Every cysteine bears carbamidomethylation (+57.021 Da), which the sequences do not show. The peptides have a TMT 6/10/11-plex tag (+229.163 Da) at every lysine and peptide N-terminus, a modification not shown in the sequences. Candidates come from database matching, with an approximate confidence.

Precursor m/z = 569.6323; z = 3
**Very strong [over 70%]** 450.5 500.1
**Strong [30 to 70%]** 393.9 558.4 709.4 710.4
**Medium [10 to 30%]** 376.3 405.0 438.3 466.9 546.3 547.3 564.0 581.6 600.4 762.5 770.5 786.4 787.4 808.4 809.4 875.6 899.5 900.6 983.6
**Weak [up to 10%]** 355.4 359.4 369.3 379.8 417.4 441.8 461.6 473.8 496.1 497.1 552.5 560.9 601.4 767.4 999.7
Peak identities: 355.4 -> y5(2+); 393.9 -> b4(2+); 405.0 -> y6(2+); 450.5 -> b5(2+); 461.6 -> y7(2+); 500.1 -> b6(2+); 546.3 -> y4; 581.6 -> b7(2+); 600.4 -> b3; 709.4 -> y5; 786.4 -> b4; 808.4 -> y6; 899.5 -> b5
Best hit: NQQWLVYDQQR
Est. probability: 0.99
Calculated mass: 1705.8739 Da; Error: +0.7 ppm; Intensity explained: 51%; Bonds covered: 5 of 10; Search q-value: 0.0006; Measured neutral mass: 1705.875 Da; Order not fixed by the main ion series: N1-Q3, D8-R11

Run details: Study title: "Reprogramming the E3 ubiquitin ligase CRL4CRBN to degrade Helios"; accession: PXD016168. The sample originates from Homo sapiens. Sample conditions: run type: fraction series; strain: Jurkat; material: cells; health: T-cell acute lymphoblastic leukemia cell line; time: 4 hours; tmt channels: vehicle (DMSO) x3, ALV1 1 µM, ALV2 1 µM; fraction: 24. The protein sample was treated with trypsin for digestion. For these measurements the instrument was Orbitrap Fusion Lumos and fragmentation was done by CID. Expect fragment mass errors of up to 0.5 m/z.